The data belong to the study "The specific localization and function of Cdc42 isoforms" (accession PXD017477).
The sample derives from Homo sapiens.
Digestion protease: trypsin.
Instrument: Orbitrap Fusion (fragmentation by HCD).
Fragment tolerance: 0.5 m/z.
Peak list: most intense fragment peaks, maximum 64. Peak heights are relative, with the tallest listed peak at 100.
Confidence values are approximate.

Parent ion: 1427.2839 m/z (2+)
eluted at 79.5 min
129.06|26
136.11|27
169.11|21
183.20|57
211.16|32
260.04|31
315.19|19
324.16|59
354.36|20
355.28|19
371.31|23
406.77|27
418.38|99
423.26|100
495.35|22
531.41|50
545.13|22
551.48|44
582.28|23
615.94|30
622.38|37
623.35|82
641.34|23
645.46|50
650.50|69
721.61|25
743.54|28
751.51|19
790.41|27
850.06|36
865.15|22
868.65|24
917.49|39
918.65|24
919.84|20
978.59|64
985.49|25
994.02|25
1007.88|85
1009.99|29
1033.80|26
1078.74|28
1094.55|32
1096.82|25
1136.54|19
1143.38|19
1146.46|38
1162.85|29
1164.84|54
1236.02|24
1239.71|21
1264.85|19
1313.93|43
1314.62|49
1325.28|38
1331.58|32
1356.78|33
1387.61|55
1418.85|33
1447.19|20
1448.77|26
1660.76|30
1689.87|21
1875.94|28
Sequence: KVPILVAQEGESSQQLNDSSVIISALK
Match confidence: almost certain
Modifications: none; Precursor error: +1.3 ppm; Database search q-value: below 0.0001; Protein: Prostaglandin E synthase 2 (PTGES2, Q9H7Z7); Organism: Homo sapiens; Neutral mass: 2852.553 Da; Stretches of unproven order: K1-V2, P3-L5, Q8-E9, G10-E11, S12-Q14, Q15-L16, N17-D18, V21-I22, S24-A25, L26-K27
Marked peaks:
129.06|26 y1-H2O+
136.11|27 unknown
169.11|21 unknown
183.20|57 unknown
211.16|32 b2-NH3+
260.04|31 y2+
315.19|19 unknown
324.16|59 unknown
354.36|20 unknown
355.28|19 unknown
371.31|23 unknown
406.77|27 unknown
418.38|99 y4+
423.26|100 unknown
495.35|22 unknown
531.41|50 y5+
545.13|22 unknown
551.48|44 b5+
582.28|23 unknown
615.94|30 unknown
622.38|37 unknown
623.35|82 unknown
641.34|23 unknown
645.46|50 unknown
650.50|69 b6+
721.61|25 b7+
743.54|28 y7+
751.51|19 unknown
790.41|27 unknown
850.06|36 unknown
865.15|22 unknown
868.65|24 unknown
917.49|39 y9+
918.65|24 y9+ M+1
919.84|20 unknown
978.59|64 b9+
985.49|25 unknown
994.02|25 y19-H2O++
1007.88|85 unknown
1009.99|29 unknown
1033.80|26 unknown
1078.74|28 unknown
1094.55|32 unknown
1096.82|25 unknown
1136.54|19 a11+
1143.38|19 y22-H2O++
1146.46|38 y11+
1162.85|29 unknown
1164.84|54 b11+
1236.02|24 unknown
1239.71|21 unknown
1264.85|19 unknown
1313.93|43 y25++
1314.62|49 unknown
1325.28|38 unknown
1331.58|32 unknown
1356.78|33 unknown
1387.61|55 y13+
1418.85|33 unknown
1447.19|20 unknown
1448.77|26 b14-H2O+
1660.76|30 unknown
1689.87|21 y16+
1875.94|28 y18+